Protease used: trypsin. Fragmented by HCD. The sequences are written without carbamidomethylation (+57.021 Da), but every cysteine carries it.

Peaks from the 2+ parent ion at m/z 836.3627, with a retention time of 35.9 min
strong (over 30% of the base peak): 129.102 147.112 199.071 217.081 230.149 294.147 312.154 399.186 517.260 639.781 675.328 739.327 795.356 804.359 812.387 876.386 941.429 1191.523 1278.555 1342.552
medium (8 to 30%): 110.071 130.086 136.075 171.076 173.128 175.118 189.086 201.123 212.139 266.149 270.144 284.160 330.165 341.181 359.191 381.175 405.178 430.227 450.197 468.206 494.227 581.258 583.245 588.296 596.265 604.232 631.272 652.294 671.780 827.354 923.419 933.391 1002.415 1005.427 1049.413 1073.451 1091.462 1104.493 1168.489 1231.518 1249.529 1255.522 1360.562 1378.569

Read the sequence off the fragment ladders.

The 2+ precursor ion, m/z 836.3627, has neutral mass 1670.711 Da.

y ions in order from the C-terminus, measured from water plus a proton (19.018):
y1 147.112: +128.094 = K
y2 294.147: +147.035 = M(+15.99)
y4 494.227: +200.080 = a gap that could be A + E
y5 581.258: +87.031 = S
y6 652.294: +71.036 = A
y7 739.327: +87.033 = S
y8 876.386: +137.059 = H
y9 1005.427: +129.041 = E
y10 1168.489: +163.062 = Y
y11 1255.522: +87.033 = S
y12 1342.552: +87.030 = S
Subtracting the last y ion from MH+: 329.17 = a gap that this step does not resolve

The b ladder begins at 1.007 (a proton) and is read from the N-terminus:
b2 217.081: +216.074 = a gap that could be D + T, or E + S
b3 330.165: +113.084 = L/I
b(n) 933.391: +603.226 = a gap that this step does not resolve
b(n) 1091.462: +158.071 = a gap that could be A + S, or G + T
b(n) 1249.529: +158.067 = a gap that could be A + S, or G + T
b(n) 1378.569: +129.040 = E
MH+ minus water minus the last b ion: 275.14 = a gap that could be F + Q, or K + M(+15.99)

Given the precursor mass, the b ion at 1249.529 and the y ion at 494.227 break bonds that are 71.03 apart: A

Sequence with mass gaps: {216.074}LSSYEHSASAEM(+15.99)K. Mass does not tell L from I, so L stands for either.

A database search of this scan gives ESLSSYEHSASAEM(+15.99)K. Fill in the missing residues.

ES accounts for the 216.074 gap (calc. 216.075).
The peptide's calculated mass is 1670.709 Da.

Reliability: 0.99
Peak annotations: [(110.07, "immonium H"), (129.10, "y1-H2O"), (130.09, "y1-NH3"), (136.08, "immonium Y"), (147.11, "y1"), (173.13, "internal SL-CO"), (189.09, "a2"), (199.07, "b2-H2O"), (201.12, "internal SL"), (217.08, "b2"), (230.15, "y2-CH4SO"), (294.15, "y2"), (312.15, "b3-H2O"), (330.17, "b3"), (359.19, "y3-CH4SO"), (399.19, "b4-H2O"), (405.18, "y3-H2O"), (430.23, "y4-CH4SO"), (494.23, "y4"), (517.26, "y5-CH4SO"), (581.26, "y5"), (588.30, "y6-CH4SO"), (639.78, "y12-CH4SO++"), (652.29, "y6"), (671.78, "y12++"), (675.33, "y7-CH4SO"), (739.33, "y7"), (804.36, "precursor-CH4SO++"), (812.39, "y8-CH4SO"), (827.35, "precursor-H2O++"), (876.39, "y8"), (933.39, "b8"), (941.43, "y9-CH4SO"), (1002.42, "b9-H2O"), (1005.43, "y9"), (1073.45, "b10-H2O"), (1091.46, "b10"), (1104.49, "y10-CH4SO"), (1168.49, "y10"), (1191.52, "y11-CH4SO"), (1231.52, "b12-H2O"), (1249.53, "b12"), (1255.52, "y11"), (1278.56, "y12-CH4SO"), (1342.55, "y12"), (1360.56, "b13-H2O"), (1378.57, "b13")]